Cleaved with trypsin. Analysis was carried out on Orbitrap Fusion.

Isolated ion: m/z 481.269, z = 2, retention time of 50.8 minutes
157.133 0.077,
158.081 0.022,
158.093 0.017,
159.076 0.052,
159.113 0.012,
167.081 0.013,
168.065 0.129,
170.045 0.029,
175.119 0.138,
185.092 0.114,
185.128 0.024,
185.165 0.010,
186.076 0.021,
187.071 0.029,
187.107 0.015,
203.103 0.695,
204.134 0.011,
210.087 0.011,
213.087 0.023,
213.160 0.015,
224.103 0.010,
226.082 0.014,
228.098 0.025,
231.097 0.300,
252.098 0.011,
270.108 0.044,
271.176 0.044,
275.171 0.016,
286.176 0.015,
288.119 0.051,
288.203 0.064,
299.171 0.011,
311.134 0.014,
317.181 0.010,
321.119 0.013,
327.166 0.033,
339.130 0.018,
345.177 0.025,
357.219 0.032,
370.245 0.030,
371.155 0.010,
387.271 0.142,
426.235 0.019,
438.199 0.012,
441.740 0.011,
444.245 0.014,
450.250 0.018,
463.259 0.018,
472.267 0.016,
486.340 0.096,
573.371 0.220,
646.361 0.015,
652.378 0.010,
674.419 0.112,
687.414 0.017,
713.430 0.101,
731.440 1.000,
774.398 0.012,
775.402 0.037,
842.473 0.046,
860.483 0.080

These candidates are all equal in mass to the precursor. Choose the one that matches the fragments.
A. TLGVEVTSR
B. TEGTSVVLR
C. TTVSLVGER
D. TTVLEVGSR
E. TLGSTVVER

Choose B, TEGTSVVLR. Matched ions (b and y): 2 for A, 10 for B, 3 for C, 3 for D and 2 for E.

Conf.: 99%
Annotated peaks:
158.093: y1-NH3
159.076: internal-GT
159.113: internal-SV-CO
175.119: y1
185.165: internal-VL-CO
187.071: internal-EG
187.107: internal-SV
203.103: a2
213.087: b2-H2O
213.160: internal-VL
231.097: b2
270.108: b3-H2O
271.176: y2-NH3
286.176: internal-SVV
288.119: b3
288.203: y2
345.177: internal-GTSV
357.219: y7-H2O++
370.245: y3-NH3
371.155: b4-H2O
387.271: y3
472.267: precursor-H2O++
486.340: y4
573.371: y5
674.419: y6
713.430: y7-H2O
731.440: y7
842.473: y8-H2O
860.483: y8